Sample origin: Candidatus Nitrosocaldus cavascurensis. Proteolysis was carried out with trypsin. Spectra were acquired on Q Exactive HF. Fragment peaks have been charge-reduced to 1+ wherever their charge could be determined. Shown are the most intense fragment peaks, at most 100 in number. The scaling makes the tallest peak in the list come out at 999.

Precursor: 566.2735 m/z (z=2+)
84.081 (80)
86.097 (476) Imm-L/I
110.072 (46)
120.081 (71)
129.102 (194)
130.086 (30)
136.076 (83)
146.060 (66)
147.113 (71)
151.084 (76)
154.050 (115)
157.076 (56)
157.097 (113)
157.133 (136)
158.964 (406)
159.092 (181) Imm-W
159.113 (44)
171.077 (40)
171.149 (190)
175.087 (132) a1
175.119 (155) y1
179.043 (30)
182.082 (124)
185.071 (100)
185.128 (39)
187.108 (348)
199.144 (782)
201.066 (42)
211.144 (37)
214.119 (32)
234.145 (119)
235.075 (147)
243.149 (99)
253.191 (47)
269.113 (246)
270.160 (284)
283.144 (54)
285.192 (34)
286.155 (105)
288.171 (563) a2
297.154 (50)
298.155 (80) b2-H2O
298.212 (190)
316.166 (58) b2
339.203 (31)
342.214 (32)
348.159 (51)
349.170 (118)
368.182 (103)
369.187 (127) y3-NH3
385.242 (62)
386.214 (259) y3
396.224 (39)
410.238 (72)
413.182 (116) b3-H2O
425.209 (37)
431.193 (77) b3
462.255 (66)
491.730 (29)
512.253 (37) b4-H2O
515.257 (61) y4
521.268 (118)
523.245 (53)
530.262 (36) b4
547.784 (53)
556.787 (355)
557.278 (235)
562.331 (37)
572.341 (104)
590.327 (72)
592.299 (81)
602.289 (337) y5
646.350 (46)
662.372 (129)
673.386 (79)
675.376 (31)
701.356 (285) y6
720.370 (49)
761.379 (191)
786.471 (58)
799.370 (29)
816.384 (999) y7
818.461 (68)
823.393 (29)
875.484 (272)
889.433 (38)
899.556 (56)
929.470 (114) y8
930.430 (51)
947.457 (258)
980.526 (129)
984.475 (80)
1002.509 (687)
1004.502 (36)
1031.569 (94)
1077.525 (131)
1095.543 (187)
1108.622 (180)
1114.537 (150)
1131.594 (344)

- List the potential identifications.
  W(+15.99)IDVSEPNR (highly likely, 90%)

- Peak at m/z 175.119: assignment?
  m/z 175.119 is due to y1, that is, the last residue (R), charge 1+.

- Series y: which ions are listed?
  y1, y3, y4, y5, y6, y7 and y8.

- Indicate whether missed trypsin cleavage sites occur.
  The peptide contains none.